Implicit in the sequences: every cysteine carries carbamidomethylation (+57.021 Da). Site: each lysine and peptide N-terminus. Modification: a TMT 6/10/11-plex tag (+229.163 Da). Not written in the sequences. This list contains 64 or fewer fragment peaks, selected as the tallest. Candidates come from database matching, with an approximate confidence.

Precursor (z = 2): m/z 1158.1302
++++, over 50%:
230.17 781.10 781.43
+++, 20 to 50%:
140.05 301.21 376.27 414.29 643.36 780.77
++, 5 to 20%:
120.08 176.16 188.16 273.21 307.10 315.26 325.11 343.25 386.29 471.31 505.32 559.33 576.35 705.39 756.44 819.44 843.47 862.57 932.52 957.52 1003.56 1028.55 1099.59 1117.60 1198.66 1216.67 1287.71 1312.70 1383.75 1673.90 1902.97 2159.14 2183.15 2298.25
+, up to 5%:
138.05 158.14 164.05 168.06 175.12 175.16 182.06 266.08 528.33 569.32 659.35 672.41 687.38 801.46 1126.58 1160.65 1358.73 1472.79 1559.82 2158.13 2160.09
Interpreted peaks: 376.27 (y1 +K); 505.32 (y2 +E); 576.35 (y3 +A); 705.39 (y4 +E); 819.44 (y5 +N); 932.52 (y6 +L); 1003.56 (y7 +A); 1117.60 (y8 +N); 1216.67 (y9 +V); 1287.71 (y10 +A); 1358.73 (y11 +A); 1472.79 (y12 +N); 1559.82 (y13 +S); 301.21 (b1 +A); 414.29 (b2 +I); 471.31 (b3 +G); 528.33 (b4 +G); 643.36 (b5 +D); 756.44 (b6 +L); 843.47 (b7 +S); 957.52 (b8 +N); 1028.55 (b9 +A); 1099.59 (b10 +A); 1198.66 (b11 +V); 1312.70 (b12 +N); 1383.75 (b13 +A); 559.33 (y3-17); 687.38 (y4-18); 273.21 (a1); 386.29 (a2); 230.17 (intact tag)
Peptide: AIGGDLSNAAVNALNEAEK (secure)
PTMs: only the fixed ones
Elemental formula: C93[13C]8H169N25[15N]2O34
Precursor error: -3.3 ppm
Bonds covered: 18 of 18
Protein match: Prominin-like protein (NEMVEDRAFT_v1g209704, A7SBH1)
Organism: Nematostella vectensis

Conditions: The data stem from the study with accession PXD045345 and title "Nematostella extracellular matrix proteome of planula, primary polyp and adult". Species: Nematostella vectensis. Experimental condition: material: decellularized mesoglea (extracellular matrix). Peptides were produced with trypsin as the protease. Instrument | Q Exactive.